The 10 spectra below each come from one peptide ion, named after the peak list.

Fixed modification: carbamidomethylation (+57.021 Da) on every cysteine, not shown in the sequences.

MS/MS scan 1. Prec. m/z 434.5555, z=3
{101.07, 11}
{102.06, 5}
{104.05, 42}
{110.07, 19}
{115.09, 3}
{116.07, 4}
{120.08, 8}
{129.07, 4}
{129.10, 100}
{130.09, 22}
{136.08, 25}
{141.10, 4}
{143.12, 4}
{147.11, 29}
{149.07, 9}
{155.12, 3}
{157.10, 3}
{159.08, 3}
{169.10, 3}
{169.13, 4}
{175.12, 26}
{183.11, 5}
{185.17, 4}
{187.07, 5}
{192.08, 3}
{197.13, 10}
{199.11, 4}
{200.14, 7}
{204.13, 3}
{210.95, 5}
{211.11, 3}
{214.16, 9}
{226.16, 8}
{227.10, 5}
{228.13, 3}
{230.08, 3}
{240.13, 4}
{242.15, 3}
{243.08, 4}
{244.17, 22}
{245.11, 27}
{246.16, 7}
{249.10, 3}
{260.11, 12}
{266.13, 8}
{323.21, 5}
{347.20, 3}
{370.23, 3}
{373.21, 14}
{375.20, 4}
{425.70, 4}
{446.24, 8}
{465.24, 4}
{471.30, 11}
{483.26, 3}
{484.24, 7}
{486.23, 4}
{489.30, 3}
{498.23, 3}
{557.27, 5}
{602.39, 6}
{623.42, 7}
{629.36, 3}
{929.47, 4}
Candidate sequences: {"MQINDAKQPEK": 0.98}
Intensity explained: 43%
Bonds covered: 5 of 10
Fragment assignments: 147.11 [y1], 373.21 [y3], 629.36 [y5], 465.24 [y8++], 260.11 [b2], 129.10 [y1-H2O], 130.09 [y1-NH3], 483.26 [y4-H2O], 484.24 [y4-NH3], 243.08 [b2-NH3], 101.07 [Imm-Q], 102.06 [Imm-E], 104.05 [Imm-M]

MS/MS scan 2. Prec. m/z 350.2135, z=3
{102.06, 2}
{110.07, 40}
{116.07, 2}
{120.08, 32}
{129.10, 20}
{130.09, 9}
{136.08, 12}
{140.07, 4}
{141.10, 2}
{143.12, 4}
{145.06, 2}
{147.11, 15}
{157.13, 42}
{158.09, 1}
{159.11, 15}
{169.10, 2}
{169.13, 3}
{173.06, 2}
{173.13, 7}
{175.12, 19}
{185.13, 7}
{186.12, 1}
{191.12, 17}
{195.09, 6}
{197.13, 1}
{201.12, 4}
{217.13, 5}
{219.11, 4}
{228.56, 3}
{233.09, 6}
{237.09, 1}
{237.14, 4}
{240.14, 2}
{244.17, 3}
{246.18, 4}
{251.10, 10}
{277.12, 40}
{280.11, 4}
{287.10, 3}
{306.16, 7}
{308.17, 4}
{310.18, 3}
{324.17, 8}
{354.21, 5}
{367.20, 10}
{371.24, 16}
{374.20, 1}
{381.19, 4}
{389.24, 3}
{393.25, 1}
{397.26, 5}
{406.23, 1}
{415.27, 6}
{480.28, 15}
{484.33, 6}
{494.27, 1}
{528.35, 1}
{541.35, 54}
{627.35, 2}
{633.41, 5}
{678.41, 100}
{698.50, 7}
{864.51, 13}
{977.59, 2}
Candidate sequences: {"ALSVHGLPVR": 0.99}
Intensity explained: 40%
Bonds covered: 7 of 9
Fragment assignments: 175.12 [y1], 371.24 [y3], 186.12 [y3++], 484.33 [y4], 541.35 [y5], 389.24 [y7++], 864.51 [y8], 977.59 [y9], 185.13 [b2], 158.09 [y1-NH3], 354.21 [y3-NH3], 157.13 [a2], 244.17 [a3], 169.13 [internal PV-CO], 173.13 [internal LS-CO], 195.09 [internal HG], 197.13 [internal PV], 201.12 [internal LS], 237.14 [internal VH], 306.16 [internal SVH-H2O], 308.17 [internal HGL], 324.17 [internal SVH], 381.19 [internal SVHG], 110.07 [Imm-H]

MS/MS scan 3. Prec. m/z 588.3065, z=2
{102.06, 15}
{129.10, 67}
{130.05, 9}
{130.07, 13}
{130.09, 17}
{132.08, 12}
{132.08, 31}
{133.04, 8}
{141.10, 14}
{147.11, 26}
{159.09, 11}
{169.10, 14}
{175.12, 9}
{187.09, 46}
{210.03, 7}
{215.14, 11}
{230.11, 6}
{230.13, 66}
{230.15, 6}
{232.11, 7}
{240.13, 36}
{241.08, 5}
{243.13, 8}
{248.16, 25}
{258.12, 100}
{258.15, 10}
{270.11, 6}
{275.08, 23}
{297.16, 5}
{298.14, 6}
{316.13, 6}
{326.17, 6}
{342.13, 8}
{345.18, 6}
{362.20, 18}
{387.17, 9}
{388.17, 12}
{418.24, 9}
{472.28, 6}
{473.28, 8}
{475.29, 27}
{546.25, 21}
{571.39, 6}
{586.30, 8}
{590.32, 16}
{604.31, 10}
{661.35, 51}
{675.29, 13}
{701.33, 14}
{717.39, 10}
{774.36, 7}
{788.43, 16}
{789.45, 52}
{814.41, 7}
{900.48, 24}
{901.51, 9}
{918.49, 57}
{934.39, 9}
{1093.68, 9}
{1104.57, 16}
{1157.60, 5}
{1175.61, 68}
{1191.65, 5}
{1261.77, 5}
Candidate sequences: {"AWEKADINTK": 0.99}
Intensity explained: 65%
Bonds covered: 9 of 9
Fragment assignments: 147.11 [y1], 248.16 [y2], 362.20 [y3], 475.29 [y4], 590.32 [y5], 661.35 [y6], 789.45 [y7], 918.49 [y8], 1104.57 [y9], 258.12 [b2], 387.17 [b3], 586.30 [b5], 701.33 [b6], 814.41 [b7], 129.10 [y1-H2O], 130.09 [y1-NH3], 230.15 [y2-H2O], 345.18 [y3-NH3], 900.48 [y8-H2O], 230.13 [a2], 1175.61 [parent], 240.13 [internal EK-H2O], 258.15 [internal EK], 316.13 [internal WE], 102.06 [Imm-E], 159.09 [Imm-W]

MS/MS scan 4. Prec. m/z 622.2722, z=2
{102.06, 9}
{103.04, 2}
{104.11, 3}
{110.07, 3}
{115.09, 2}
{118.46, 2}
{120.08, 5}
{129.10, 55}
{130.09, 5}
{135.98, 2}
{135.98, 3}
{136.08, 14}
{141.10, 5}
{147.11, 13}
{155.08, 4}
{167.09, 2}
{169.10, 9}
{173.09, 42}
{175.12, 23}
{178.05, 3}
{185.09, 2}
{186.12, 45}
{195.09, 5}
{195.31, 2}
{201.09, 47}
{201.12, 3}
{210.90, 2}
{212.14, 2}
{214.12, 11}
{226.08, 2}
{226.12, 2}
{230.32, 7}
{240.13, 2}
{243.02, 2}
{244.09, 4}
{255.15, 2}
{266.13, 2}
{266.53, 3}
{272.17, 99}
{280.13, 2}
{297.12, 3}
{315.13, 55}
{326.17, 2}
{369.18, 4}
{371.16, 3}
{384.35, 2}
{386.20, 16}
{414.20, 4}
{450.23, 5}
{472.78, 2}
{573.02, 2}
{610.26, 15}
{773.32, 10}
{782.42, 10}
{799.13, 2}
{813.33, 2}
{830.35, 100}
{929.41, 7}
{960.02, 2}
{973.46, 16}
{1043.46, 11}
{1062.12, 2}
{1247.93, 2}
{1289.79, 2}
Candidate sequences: {"AENVGYCSSTR": 0.99}
Intensity explained: 59%
Bonds covered: 7 of 10
Fragment assignments: 175.12 [y1], 450.23 [y4], 610.26 [y5], 773.32 [y6], 830.35 [y7], 929.41 [y8], 1043.46 [y9], 201.09 [b2], 315.13 [b3], 414.20 [b4], 813.33 [y7-NH3], 297.12 [b3-H2O], 173.09 [a2], 386.20 [a4], 186.12 [internal NV-CO], 214.12 [internal NV], 226.08 [internal EN-H2O], 244.09 [internal EN], 102.06 [Imm-E], 136.08 [Imm-Y]

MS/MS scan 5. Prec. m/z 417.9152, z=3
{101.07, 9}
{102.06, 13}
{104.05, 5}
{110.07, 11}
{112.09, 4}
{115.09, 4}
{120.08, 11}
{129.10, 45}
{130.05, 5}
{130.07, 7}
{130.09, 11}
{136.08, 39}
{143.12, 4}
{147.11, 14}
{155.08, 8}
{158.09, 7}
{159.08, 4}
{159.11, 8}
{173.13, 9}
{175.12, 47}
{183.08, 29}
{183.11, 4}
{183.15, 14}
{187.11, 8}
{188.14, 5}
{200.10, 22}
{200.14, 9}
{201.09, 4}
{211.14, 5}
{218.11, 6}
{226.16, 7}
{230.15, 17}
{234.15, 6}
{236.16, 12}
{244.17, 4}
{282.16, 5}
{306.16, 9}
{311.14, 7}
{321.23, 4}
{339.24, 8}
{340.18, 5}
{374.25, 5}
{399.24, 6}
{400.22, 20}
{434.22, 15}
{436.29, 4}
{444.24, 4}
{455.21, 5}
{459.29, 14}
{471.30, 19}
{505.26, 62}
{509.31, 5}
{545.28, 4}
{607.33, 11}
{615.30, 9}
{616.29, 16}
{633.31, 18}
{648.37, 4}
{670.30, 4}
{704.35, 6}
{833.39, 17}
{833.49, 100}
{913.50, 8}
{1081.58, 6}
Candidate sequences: {"KPIPLEDPKSK": 0.90}
Intensity explained: 18%
Bonds covered: 6 of 10
Fragment assignments: 147.11 [y1], 234.15 [y2], 459.29 [y4], 230.15 [y4++], 913.50 [y8], 226.16 [b2], 339.24 [b3], 436.29 [b4], 129.10 [y1-H2O], 130.09 [y1-NH3], 321.23 [b3-H2O], 102.06 [Imm-E]

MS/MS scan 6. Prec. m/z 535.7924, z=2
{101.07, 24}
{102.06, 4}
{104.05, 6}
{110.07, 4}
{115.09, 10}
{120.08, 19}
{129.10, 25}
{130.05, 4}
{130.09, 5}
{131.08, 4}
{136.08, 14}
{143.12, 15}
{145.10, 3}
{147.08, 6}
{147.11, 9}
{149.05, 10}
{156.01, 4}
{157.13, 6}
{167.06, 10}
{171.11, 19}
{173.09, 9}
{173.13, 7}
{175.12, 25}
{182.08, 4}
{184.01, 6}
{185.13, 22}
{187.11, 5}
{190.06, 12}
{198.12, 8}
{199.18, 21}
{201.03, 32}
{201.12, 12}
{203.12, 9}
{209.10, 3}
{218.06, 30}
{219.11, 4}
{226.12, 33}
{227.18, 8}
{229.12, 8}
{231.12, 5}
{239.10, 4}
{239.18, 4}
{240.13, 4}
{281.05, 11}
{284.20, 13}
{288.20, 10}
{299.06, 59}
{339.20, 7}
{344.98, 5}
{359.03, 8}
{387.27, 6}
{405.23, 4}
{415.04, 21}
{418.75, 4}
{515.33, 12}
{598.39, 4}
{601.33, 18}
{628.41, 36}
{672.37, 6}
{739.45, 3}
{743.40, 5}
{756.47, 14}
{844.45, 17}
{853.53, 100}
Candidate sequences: {"GCPQLQVLR": 0.99}
Intensity explained: 34%
Bonds covered: 7 of 8
Fragment assignments: 175.12 [y1], 288.20 [y2], 387.27 [y3], 515.33 [y4], 628.41 [y5], 756.47 [y6], 853.53 [y7], 218.06 [b2], 739.45 [y6-NH3], 418.75 [y7-NH3++], 190.06 [a2], 339.20 [internal PQL], 101.07 [Imm-Q]

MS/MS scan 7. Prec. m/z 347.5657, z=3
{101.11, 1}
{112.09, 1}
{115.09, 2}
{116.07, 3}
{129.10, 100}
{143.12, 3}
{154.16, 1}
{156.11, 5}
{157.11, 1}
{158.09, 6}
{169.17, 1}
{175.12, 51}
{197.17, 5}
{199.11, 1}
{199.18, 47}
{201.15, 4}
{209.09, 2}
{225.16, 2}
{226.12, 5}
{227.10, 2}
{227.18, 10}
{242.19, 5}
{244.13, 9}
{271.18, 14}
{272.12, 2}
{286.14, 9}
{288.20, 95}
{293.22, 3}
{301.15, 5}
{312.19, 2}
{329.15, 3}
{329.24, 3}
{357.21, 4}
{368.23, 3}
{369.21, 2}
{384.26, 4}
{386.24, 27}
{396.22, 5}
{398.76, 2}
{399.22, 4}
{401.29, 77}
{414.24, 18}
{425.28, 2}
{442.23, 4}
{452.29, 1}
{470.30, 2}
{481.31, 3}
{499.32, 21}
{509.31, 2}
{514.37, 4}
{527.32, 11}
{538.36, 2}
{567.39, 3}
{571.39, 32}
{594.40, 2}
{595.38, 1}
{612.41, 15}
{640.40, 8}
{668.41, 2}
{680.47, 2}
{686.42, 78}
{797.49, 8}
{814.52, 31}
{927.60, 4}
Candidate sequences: {"LIKDGLIIR": 0.99}
Intensity explained: 75%
Bonds covered: 8 of 8
Fragment assignments: 175.12 [y1], 288.20 [y2], 401.29 [y3], 201.15 [y3++], 514.37 [y4], 571.39 [y5], 686.42 [y6], 814.52 [y7], 927.60 [y8], 227.18 [b2], 470.30 [b4], 527.32 [b5], 640.40 [b6], 157.11 [y1-H2O], 158.09 [y1-NH3], 271.18 [y2-NH3], 384.26 [y3-NH3], 668.41 [y6-H2O], 797.49 [y7-NH3], 398.76 [y7-H2O++], 452.29 [b4-H2O], 509.31 [b5-H2O], 312.19 [b6-NH3++], 425.28 [b8-NH3++], 199.18 [a2], 499.32 [a5], 612.41 [a6], 242.19 [internal IK], 244.13 [internal KD], 286.14 [internal DGL], 301.15 [internal KDG], 357.21 [internal IKD], 399.22 [internal DGLI], 414.24 [internal IKDG], 101.11 [Imm-K], 112.09 [Imm-R-NH3]

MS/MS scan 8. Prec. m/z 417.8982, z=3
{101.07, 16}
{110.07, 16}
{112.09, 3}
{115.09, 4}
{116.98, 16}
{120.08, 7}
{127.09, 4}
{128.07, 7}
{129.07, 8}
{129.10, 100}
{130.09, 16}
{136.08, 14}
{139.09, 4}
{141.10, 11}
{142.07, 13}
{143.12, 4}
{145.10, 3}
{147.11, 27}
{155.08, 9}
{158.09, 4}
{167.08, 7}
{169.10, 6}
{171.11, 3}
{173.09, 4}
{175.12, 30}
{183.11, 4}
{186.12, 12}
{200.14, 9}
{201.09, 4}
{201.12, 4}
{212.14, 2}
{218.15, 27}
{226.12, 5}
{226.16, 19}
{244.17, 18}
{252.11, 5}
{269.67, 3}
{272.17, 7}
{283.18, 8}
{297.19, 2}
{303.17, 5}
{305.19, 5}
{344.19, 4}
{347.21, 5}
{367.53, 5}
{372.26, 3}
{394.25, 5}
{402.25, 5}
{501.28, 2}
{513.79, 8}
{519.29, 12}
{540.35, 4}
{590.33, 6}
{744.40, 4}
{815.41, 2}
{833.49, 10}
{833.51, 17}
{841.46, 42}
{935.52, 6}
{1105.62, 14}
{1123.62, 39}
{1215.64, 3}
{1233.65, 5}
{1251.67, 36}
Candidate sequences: {"GAPGKPGPATATAR": 0.99}
Intensity explained: 29%
Bonds covered: 9 of 13
Fragment assignments: 175.12 [y1], 347.21 [y3], 519.29 [y5], 590.33 [y6], 344.19 [y7++], 744.40 [y8], 841.46 [y9], 513.79 [y11++], 1123.62 [y12], 129.07 [b2], 226.12 [b3], 158.09 [y1-NH3], 501.28 [y5-H2O], 1105.62 [y12-H2O], 101.07 [a2], 283.18 [internal PGK], 112.09 [Imm-R-NH3]

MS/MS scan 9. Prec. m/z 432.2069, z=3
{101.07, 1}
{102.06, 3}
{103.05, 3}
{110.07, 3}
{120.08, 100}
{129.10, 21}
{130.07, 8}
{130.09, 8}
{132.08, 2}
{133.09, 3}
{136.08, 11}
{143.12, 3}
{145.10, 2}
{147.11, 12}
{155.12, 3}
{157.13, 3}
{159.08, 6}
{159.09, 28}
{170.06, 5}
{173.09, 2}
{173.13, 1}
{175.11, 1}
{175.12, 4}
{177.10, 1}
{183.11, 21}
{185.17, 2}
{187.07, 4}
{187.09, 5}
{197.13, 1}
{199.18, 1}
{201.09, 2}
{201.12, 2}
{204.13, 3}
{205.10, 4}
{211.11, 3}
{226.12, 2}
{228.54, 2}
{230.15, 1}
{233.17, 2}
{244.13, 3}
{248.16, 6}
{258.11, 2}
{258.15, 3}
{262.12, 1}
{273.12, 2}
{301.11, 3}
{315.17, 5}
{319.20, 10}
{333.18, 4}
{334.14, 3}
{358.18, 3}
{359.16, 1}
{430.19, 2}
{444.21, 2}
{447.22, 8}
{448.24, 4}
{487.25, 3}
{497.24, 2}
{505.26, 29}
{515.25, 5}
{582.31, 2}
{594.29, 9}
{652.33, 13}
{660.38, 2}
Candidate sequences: {"KDAEEWFNQK": 0.90}
Intensity explained: 45%
Bonds covered: 4 of 9
Fragment assignments: 147.11 [y1], 244.13 [b2], 315.17 [b3], 444.21 [b4], 129.10 [y1-H2O], 130.09 [y1-NH3], 258.15 [y2-NH3], 226.12 [b2-H2O], 101.07 [Imm-Q], 102.06 [Imm-E], 120.08 [Imm-F], 159.09 [Imm-W]

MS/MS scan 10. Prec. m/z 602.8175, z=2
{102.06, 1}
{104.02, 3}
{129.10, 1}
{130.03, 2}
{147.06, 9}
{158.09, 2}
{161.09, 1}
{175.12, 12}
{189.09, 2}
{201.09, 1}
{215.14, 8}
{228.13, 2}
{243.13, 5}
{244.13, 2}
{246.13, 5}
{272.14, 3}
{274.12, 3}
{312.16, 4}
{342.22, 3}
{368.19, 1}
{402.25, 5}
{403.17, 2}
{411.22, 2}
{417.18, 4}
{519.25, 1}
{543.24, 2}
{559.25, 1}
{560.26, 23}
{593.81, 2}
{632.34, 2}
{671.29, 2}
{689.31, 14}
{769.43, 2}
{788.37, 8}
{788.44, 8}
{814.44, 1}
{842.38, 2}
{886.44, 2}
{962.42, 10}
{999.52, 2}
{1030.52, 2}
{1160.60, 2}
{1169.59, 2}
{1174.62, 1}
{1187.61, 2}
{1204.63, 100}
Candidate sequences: {"STLDRLQSER": 0.90}
Intensity explained: 51%
Bonds covered: 6 of 9
Fragment assignments: 175.12 [y1], 519.25 [y4], 632.34 [y5], 788.44 [y6], 189.09 [b2], 814.44 [b7], 1030.52 [b9], 158.09 [y1-NH3], 886.44 [y7-NH3], 999.52 [y8-NH3], 161.09 [a2], 593.81 [parent-H2O++], 1204.63 [parent], 102.06 [Imm-E]

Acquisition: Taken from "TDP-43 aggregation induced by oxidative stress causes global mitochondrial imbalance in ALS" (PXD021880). The sample under study is from Mus musculus. Protein cleavage by trypsin. Spectra from Q Exactive HF. The peak lists were processed by MaxQuant, which moves fragments of known charge to their 1+ m/z.